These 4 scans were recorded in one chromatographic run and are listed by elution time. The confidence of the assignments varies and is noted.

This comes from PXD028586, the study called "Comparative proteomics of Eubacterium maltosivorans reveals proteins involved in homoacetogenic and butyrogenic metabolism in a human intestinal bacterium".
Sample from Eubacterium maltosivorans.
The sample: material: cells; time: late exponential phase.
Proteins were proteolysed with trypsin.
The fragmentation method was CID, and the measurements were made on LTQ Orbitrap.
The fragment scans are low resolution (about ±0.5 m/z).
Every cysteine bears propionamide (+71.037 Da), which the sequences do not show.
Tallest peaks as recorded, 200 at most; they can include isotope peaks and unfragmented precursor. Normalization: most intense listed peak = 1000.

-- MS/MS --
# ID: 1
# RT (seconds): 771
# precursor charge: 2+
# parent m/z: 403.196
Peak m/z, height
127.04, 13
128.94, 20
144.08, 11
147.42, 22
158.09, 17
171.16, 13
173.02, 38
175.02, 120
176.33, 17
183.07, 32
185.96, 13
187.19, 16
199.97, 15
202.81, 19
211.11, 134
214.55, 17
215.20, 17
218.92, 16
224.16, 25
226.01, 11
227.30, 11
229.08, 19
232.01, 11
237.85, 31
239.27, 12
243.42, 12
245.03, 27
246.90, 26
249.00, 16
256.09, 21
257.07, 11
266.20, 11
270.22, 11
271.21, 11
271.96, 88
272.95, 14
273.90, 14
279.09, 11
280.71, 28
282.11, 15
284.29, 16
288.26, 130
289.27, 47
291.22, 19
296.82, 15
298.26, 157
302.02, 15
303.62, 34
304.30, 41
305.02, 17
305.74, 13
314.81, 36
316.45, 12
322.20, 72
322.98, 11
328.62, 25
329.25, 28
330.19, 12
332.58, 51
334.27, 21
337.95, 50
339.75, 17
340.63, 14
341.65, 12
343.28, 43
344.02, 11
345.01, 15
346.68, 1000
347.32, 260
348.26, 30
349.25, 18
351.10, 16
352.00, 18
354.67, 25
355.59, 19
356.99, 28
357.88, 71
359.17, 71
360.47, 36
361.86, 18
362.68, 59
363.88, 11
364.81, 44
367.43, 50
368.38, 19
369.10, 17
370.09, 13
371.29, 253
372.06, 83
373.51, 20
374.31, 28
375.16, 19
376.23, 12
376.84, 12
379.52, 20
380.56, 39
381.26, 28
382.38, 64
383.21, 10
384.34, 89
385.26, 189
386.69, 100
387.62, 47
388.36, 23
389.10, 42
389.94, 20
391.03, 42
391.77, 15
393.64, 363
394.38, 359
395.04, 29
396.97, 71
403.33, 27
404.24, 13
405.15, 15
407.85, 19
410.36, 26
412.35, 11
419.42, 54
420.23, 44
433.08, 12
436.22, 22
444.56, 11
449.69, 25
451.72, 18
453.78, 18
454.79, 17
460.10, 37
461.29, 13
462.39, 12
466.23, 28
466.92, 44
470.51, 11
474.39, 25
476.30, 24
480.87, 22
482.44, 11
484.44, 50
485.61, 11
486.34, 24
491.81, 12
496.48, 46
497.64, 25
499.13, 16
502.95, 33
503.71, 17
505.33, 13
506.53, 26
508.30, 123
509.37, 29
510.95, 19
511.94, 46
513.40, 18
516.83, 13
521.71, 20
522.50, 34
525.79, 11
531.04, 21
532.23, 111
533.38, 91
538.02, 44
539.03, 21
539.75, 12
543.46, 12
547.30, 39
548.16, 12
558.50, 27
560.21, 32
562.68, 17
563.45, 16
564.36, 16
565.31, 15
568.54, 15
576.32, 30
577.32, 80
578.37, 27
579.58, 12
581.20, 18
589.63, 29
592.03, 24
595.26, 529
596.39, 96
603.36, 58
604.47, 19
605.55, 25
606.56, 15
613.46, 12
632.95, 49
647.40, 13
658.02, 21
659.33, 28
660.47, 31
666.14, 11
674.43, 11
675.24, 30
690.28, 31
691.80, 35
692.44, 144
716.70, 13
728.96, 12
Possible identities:
1) LPSGEM(ox)R (0.65)
Assignments:
175.02	y1
211.11	b2
298.26	b3
322.20	y2
346.68	y6^2
394.38	prec-H2O^2
466.23	b5-H2O
508.30	y4
509.37	y4 13C
577.32	y5-H2O
578.37	y5-H2O 13C
595.26	y5
596.39	y5 13C
692.44	y6

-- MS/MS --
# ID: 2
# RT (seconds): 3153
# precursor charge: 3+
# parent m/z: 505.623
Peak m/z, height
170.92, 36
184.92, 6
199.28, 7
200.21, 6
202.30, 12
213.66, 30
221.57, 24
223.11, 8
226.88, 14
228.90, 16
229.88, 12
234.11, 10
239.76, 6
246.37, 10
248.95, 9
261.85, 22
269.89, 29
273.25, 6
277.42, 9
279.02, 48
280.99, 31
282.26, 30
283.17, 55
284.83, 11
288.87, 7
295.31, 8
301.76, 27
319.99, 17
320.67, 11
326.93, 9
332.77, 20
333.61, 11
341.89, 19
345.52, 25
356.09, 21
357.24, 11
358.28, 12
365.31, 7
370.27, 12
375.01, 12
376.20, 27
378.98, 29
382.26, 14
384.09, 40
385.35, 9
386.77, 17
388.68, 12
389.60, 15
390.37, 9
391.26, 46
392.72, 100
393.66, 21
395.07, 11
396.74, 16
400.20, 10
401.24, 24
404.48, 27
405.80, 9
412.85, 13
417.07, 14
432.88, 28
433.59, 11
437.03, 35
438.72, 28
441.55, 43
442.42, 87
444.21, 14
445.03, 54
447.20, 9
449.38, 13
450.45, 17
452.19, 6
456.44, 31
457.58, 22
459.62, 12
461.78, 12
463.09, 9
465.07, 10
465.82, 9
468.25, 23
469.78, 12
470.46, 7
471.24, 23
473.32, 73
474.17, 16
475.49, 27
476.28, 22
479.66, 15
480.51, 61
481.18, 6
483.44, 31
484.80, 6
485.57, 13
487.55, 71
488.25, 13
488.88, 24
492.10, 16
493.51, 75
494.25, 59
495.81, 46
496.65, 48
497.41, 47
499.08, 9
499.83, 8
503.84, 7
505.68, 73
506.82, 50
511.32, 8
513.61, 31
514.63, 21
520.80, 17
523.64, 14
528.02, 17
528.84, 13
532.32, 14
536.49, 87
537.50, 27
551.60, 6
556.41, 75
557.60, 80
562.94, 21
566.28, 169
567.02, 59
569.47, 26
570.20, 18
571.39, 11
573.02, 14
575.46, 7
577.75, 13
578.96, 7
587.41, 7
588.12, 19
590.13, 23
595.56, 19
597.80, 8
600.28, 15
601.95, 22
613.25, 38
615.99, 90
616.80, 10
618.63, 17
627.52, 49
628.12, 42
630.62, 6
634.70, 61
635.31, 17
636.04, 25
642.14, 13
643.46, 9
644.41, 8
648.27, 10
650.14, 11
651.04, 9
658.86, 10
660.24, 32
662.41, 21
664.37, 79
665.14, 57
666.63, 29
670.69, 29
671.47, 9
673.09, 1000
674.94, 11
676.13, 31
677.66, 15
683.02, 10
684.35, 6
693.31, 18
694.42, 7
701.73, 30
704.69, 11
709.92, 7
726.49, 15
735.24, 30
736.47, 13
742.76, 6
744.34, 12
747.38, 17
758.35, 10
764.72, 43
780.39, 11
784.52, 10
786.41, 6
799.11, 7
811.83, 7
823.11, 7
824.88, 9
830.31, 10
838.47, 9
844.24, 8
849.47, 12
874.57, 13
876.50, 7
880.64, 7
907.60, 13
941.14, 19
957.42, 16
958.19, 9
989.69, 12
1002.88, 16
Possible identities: not identified

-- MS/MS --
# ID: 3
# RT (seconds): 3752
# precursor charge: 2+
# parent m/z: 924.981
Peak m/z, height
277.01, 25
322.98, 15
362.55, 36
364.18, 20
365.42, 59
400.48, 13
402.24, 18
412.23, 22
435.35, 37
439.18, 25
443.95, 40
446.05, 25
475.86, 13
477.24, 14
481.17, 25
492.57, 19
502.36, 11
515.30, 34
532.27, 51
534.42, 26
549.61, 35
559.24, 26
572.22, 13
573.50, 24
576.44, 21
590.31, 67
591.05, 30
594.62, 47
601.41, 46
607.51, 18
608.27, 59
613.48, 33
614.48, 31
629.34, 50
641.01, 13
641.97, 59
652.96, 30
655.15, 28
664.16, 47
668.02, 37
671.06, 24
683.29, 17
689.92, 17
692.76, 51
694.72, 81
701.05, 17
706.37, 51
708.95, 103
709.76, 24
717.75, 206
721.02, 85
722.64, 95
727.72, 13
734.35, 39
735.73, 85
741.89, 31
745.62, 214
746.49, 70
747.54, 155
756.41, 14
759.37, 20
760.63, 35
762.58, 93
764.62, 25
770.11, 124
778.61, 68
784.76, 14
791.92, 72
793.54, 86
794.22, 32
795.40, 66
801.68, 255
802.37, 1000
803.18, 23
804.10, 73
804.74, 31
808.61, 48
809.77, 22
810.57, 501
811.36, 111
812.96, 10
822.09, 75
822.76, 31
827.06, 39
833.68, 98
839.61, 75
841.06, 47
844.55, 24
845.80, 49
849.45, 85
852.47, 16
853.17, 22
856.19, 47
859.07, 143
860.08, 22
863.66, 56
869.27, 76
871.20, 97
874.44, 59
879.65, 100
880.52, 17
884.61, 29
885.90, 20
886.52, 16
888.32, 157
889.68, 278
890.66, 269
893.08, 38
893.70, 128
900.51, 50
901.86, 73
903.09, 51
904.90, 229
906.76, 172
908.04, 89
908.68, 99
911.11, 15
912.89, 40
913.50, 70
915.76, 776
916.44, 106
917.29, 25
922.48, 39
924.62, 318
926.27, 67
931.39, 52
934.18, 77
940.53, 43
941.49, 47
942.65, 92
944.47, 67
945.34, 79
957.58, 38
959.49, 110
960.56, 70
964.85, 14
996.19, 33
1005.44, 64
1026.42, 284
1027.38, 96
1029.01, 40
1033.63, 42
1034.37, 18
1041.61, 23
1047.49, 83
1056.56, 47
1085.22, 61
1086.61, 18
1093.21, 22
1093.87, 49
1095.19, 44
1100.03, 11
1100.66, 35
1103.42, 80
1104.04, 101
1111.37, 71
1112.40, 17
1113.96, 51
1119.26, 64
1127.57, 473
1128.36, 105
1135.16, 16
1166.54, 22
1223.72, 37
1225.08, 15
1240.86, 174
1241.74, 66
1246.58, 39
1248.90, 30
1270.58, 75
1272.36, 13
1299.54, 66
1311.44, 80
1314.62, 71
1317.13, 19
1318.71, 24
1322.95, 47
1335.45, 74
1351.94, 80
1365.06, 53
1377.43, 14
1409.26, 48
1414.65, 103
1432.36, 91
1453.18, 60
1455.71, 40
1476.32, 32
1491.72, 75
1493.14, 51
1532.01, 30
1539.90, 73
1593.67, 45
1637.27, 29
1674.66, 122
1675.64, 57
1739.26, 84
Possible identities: unknown

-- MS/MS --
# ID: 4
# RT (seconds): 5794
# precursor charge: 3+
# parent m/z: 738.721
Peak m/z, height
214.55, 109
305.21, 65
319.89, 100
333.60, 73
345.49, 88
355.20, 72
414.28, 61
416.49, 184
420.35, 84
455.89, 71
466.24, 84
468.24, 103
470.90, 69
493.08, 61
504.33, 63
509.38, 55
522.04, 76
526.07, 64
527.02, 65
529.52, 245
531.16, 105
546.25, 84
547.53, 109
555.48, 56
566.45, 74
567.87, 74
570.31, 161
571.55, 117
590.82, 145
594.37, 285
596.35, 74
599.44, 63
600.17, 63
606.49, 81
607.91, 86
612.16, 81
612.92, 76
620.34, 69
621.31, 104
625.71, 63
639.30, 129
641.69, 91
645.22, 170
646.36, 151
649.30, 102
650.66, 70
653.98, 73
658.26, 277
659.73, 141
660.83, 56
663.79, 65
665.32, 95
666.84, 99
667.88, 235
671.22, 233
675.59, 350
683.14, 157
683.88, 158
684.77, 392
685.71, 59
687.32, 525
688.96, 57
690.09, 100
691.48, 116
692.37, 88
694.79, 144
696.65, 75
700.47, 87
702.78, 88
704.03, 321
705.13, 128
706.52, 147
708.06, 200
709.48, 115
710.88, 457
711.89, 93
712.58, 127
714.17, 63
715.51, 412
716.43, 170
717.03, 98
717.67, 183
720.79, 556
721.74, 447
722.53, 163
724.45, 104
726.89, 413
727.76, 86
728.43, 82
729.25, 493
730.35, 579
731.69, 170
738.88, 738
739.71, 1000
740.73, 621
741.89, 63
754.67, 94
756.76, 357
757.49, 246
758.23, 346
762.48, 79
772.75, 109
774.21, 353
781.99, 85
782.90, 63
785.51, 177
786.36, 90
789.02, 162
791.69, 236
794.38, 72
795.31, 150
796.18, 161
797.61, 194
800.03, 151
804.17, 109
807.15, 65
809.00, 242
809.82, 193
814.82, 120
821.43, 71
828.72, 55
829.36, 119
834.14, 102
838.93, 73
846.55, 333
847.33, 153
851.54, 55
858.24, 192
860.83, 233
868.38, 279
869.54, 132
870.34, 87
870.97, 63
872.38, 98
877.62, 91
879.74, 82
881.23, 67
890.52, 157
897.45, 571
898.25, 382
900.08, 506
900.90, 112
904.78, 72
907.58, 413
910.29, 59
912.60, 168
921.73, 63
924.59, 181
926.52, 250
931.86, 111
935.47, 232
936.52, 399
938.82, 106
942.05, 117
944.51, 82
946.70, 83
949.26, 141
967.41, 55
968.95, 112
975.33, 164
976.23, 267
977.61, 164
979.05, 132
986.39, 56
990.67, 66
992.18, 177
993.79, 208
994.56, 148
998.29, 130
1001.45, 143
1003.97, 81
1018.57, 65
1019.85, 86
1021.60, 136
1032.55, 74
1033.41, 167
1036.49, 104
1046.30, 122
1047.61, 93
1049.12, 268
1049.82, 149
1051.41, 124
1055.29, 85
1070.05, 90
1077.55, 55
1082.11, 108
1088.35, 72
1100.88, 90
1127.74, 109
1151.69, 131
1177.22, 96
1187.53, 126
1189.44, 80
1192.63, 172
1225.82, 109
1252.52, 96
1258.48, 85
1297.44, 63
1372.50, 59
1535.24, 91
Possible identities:
1) VKAGEIIADGPSTEMGELALGR (0.99)
Elemental formula: C94H160N26O33S
Cleavages seen: 10 of 21
Organism: Eubacterium maltosivorans
Assignments:
529.52	y5
658.26	y6
684.77	b14^2
715.51	y7
716.43	y7 13C
717.03	y14^2
809.00	y16^2
846.55	y8
897.45	b9
898.25	b9 13C
900.08	b18^2
935.47	b19^2
992.18	b20^2